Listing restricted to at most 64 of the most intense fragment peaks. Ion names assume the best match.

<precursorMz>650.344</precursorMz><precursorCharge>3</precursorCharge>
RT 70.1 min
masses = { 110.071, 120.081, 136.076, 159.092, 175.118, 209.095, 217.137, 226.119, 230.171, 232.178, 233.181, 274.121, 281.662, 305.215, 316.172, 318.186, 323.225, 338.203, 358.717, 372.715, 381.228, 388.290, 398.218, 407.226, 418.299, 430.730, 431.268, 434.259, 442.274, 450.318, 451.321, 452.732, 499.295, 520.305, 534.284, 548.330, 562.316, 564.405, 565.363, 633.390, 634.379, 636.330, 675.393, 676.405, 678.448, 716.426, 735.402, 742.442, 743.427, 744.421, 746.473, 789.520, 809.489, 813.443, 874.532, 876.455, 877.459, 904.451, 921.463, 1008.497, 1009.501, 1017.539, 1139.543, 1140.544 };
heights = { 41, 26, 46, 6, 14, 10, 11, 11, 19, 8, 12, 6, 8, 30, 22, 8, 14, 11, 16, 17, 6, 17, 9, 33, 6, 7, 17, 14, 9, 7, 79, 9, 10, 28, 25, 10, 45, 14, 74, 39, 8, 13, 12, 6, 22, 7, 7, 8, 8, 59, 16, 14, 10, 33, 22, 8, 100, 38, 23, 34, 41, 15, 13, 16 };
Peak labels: [(451.321, "y1+ +K[TMTpro]"), (565.363, "y2+ +N"), (678.448, "y3+ +I"), (809.489, "y4+ +M"), (434.259, "b1+ +[TMTpro]-E"), (562.316, "b2+ +Q"), (877.459, "b5+ +LSD"), (1008.497, "b6+ +M"), (1139.543, "b7+ +M"), (744.421, "b4-H2O+"), (305.215, "whole tag"), (1009.501, "b6+ isotope"), (1140.544, "b7+ isotope")]
Matches:
1) [TMTpro]-EQLSDMMMINK[TMTpro] picked at isotope +1 (prob. 0.90)
Molecular formula: C70[13C]14H144N16[15N]4O25S3 | Monoisotopic mass: 1947.0125 Da | Bond coverage: 8 of 10 | Measured neutral mass: 1948.010 Da (M+1 peak) | Stretches of unproven order: L3-D5

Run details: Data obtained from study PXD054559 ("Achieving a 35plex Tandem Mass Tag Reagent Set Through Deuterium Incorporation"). The origin of the sample is Homo sapiens. The digestion used trypsin. Ions fragmented via HCD.